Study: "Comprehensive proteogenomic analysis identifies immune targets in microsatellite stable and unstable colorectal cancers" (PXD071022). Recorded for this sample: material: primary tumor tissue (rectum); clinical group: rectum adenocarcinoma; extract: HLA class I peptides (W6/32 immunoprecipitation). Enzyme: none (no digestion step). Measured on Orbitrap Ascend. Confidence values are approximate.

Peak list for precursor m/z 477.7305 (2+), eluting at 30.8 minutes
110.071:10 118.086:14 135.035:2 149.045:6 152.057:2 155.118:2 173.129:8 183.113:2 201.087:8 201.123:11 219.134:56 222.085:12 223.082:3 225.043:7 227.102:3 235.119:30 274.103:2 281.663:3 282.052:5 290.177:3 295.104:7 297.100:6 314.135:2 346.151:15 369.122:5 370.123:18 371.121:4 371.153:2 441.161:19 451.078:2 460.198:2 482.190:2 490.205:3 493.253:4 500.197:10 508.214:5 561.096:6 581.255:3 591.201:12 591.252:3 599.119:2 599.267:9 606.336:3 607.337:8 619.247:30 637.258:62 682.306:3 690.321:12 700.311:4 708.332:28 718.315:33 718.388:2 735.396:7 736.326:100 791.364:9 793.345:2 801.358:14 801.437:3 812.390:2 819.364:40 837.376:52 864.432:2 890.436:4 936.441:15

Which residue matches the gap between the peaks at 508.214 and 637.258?
The difference is 129.044, which corresponds to glutamate (E), residue mass 129.043.

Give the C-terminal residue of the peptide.
Valine, i.e. V.

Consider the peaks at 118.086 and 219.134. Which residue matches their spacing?
The spacing comes out at 101.048. That corresponds to threonine (T), residue mass 101.048.

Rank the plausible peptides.
HPESGEVTV (confidence 99%)

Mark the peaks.
110.071 is H immonium; 118.086 is y1; 201.123 is y2-H2O; 219.134 is y2; 227.102 is int. PE; 235.119 is b2; 274.103 is int. ESG; 314.135 is int. PES; 346.151 is b3-H2O; 371.153 is int. PESG; 490.205 is b5-H2O; 500.197 is int. PESGE; 508.214 is b5; 599.267 is int. PESGEV; 619.247 is b6-H2O; 637.258 is b6; 708.332 is a7; 718.315 is b7-H2O; 736.326 is b7; 819.364 is b8-H2O; 837.376 is b8

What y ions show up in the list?
y1 and y2.

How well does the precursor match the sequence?
A theoretical m/z of 477.7300 puts the error at +1.1 ppm.

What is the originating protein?
Histone acetyltransferase p300 (EP300, Q09472), residues 1315 to 1323.

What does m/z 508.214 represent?
At m/z 508.214: b5, corresponding to the first 5 residues (HPESG), charge 1+.